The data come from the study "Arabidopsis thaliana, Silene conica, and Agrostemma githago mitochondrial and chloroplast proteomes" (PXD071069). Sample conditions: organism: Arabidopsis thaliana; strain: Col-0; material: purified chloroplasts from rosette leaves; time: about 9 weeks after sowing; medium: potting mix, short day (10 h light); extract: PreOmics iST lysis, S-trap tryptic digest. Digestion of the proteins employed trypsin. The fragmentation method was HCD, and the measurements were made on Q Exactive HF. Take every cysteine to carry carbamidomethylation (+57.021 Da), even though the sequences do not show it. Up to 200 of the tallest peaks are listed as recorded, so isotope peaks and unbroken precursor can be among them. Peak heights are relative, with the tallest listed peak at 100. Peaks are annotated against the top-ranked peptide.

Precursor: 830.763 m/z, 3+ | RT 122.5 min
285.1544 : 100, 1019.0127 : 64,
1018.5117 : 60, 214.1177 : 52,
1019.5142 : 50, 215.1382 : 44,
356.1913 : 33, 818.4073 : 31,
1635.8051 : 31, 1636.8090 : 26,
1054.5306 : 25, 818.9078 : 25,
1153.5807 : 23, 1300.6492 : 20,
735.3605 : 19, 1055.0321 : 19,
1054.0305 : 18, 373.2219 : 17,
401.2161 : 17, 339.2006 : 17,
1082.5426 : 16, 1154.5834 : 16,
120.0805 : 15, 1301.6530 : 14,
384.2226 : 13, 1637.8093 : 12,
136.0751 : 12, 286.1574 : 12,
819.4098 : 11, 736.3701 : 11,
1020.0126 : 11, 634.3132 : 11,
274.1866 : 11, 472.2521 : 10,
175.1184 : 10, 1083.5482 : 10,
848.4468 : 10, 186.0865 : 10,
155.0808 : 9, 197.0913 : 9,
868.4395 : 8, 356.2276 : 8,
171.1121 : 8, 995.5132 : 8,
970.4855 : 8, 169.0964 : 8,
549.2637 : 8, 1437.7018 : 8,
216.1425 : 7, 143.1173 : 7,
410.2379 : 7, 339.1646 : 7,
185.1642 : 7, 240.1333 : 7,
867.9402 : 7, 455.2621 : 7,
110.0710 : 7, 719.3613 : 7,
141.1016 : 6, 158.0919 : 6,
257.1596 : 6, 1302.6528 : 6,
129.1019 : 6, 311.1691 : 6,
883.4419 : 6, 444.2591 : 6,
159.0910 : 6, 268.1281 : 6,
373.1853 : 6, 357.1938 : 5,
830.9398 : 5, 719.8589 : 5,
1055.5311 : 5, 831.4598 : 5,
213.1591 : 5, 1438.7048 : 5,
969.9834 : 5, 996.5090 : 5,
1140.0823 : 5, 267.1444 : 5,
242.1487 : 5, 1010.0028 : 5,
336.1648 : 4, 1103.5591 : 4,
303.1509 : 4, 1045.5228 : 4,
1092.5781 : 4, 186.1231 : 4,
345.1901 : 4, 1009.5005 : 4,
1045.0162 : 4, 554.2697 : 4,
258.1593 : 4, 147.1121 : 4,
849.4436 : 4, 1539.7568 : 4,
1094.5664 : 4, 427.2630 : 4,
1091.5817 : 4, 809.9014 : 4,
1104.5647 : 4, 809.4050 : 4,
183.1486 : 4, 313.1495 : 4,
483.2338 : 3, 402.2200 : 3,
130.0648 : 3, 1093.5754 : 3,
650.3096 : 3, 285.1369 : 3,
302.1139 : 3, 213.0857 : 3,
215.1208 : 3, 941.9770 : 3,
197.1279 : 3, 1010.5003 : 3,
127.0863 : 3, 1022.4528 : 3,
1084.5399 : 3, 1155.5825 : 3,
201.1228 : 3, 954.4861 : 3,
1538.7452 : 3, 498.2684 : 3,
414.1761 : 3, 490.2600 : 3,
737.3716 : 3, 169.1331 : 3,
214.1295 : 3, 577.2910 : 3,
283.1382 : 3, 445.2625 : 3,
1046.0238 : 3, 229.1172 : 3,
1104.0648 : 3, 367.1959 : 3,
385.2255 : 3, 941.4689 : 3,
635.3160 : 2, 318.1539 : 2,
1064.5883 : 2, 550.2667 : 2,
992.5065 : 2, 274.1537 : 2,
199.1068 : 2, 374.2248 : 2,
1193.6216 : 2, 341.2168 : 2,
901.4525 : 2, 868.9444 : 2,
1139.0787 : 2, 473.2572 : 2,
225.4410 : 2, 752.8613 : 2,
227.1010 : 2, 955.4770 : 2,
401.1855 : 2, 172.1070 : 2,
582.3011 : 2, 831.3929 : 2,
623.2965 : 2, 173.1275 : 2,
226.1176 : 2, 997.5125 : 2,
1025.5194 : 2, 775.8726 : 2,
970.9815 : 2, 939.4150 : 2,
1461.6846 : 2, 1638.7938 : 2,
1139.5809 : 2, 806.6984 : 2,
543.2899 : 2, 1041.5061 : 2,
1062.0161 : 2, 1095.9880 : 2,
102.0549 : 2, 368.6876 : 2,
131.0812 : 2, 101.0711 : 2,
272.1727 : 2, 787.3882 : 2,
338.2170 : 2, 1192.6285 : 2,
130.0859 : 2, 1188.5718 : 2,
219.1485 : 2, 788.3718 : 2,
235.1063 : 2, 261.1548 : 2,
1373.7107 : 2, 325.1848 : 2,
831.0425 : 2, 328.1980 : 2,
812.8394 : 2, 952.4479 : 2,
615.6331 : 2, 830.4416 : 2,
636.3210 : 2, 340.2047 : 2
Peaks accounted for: y1 = 175.1184; y2 = 274.1866; y4 = 490.2600; y5 = 577.2910; y6 = 634.3132; y7 = 735.3605; y8 = 848.4468; y9 = 995.5132; y10 = 1082.5426; y11 = 1153.5807; y12 = 1300.6492; y13 = 1437.7018; y13²⁺ = 719.3613; y14 = 1538.7452; y15 = 1635.8051; y15²⁺ = 818.4073; y16²⁺ = 867.9402; y17²⁺ = 941.4689; y18²⁺ = 969.9834; y19²⁺ = 1018.5117; y20²⁺ = 1054.0305; y21²⁺ = 1103.5591; y22²⁺ = 1139.0787; b2 = 214.1177; b3 = 285.1544; b4 = 384.2226; b5 = 455.2621; y1-NH3 = 158.0919; y4-H2O = 472.2521; y15-H2O²⁺ = 809.4050; y19-H2O²⁺ = 1009.5005; y20-H2O²⁺ = 1045.0162; y21-H2O²⁺ = 1094.5664; b2-NH3 = 197.0913; b3-H2O = 267.1444; b3-NH3 = 268.1281; b4-NH3 = 367.1959; b20-NH3²⁺ = 992.5065; a2 = 186.1231; a3 = 257.1596; a4 = 356.2276; a5 = 427.2630; int(PG-CO) = 127.0863; int(AP-CO) = 141.1016; int(AV-CO) = 143.1173; int(PG) = 155.0808; int(AP) = 169.0964; int(VP-CO) = 169.1331; int(AV) = 171.1121; int(NA) = 186.0865; int(VP) = 197.1279; int(PT) = 199.1068; int(EV-CO) = 201.1228; int(IT) = 215.1382; int(APG) = 226.1176; int(EV) = 229.1172; int(SF) = 235.1063; int(AVA) = 242.1487; int(PTH-H2O) = 318.1539; int(VAPG) = 325.1848; int(PTH) = 336.1648; int(AVAP) = 339.2006; int(NAVA) = 356.1913; int(APGF) = 373.1853; int(PGFV) = 401.2161; int(PTHF) = 483.2338; int(PGFVP) = 498.2684; int(PTHFA) = 554.2697; immonium E = 102.0549; immonium H = 110.0710; immonium F = 120.0805; b2+i = 215.1208; int(IT)+i = 216.1425; b3+i = 286.1574; int(AVAP)+i = 340.2047; int(NAVA)+i = 357.1938; b4+i = 385.2255; int(PGFV)+i = 402.2200; y4-H2O+i = 473.2572; y6+i = 635.3160; y6+2i = 636.3210; y13²⁺+i = 719.8589; y7+i = 736.3701; y7+2i = 737.3716; y15-H2O²⁺+i = 809.9014; y15²⁺+i = 818.9078; y15²⁺+2i = 819.4098; y8+i = 849.4436; y16²⁺+i = 868.4395; y16²⁺+2i = 868.9444; y17²⁺+i = 941.9770; y18²⁺+i = 970.4855; y18²⁺+2i = 970.9815; y9+i = 996.5090; y9+2i = 997.5125; y19-H2O²⁺+i = 1010.0028; y19-H2O²⁺+2i = 1010.5003; y19²⁺+i = 1019.0127; y19²⁺+2i = 1019.5142; y19²⁺+3i = 1020.0126; y20-H2O²⁺+i = 1045.5228; y20-H2O²⁺+2i = 1046.0238; y20²⁺+i = 1054.5306; y20²⁺+2i = 1055.0321; y20²⁺+3i = 1055.5311; y10+i = 1083.5482; y21²⁺+i = 1104.0648; y21²⁺+2i = 1104.5647; y22²⁺+i = 1139.5809; y22²⁺+2i = 1140.0823; y11+i = 1154.5834; y11+2i = 1155.5825; y12+i = 1301.6530; y12+2i = 1302.6528; y13+i = 1438.7048; y14+i = 1539.7568; y15+i = 1636.8090; y15+2i = 1637.8093
Best candidate: VNAVAPGFVPTHFASFITGSSEVR
Certainty: 99%
Mods: none
Elemental formula: C114H172N30O33
Monoisotopic mass: 2489.2703 Da
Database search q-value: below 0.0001